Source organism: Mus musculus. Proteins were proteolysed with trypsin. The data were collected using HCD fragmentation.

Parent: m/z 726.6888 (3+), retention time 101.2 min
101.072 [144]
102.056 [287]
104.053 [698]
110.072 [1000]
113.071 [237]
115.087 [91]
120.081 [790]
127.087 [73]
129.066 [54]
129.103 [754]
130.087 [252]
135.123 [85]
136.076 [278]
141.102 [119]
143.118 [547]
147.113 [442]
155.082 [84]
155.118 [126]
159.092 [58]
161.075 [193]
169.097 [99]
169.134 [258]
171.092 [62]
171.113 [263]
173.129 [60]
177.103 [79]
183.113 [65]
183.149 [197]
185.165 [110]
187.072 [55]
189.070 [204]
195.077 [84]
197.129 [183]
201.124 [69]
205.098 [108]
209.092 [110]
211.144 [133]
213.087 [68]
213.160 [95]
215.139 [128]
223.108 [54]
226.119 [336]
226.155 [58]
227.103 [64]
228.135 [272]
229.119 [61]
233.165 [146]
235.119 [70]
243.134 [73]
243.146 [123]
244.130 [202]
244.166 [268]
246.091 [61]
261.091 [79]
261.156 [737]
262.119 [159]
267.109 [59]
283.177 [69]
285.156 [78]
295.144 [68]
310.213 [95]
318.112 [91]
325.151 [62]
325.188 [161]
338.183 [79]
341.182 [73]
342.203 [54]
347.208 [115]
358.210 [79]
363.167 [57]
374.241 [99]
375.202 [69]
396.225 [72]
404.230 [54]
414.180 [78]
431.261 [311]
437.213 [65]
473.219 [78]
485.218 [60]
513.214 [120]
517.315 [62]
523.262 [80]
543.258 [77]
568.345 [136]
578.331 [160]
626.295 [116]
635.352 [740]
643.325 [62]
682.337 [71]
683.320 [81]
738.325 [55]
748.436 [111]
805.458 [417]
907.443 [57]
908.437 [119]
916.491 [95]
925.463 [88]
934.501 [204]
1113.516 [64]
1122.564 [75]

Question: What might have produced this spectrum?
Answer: GIGMGNLGPAGMGMEGIGFGINK, 0.99

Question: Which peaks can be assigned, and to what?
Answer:
- internal AG-28, 101.072
- immonium E, 102.056
- immonium M, 104.053
- immonium F, 120.081
- internal GP-28, 127.087
- internal AG, 129.066
- y1-18, 129.103
- y1-17, 130.087
- internal PA-28, 141.102
- a2, 143.118
- y1, 147.113
- internal GP, 155.082
- internal GM-28, 161.075
- internal PA, 169.097
- b2, 171.113
- internal GF-28, 177.103
- internal EG, 187.072
- internal GM, 189.070
- internal GF, 205.098
- internal GPA, 226.119
- b3, 228.135
- y2-18, 243.146
- y2-17, 244.130
- internal GMG, 246.091
- internal ME, 261.091
- y2, 261.156
- internal GFG, 262.119
- internal GNL, 285.156
- internal GME, 318.112
- y3, 374.241
- internal GIGF, 375.202
- internal PAGMG, 414.180
- y4, 431.261
- b6-17, 513.214
- y5, 578.331
- b7-17, 626.295
- y6, 635.352
- b7, 643.325
- b8-18, 682.337
- b8-17, 683.320
- y7, 748.436
- y8, 805.458
- b11-18, 907.443
- b11-17, 908.437
- y9-18, 916.491
- b11, 925.463
- y9, 934.501
- b13, 1113.516
- y11, 1122.564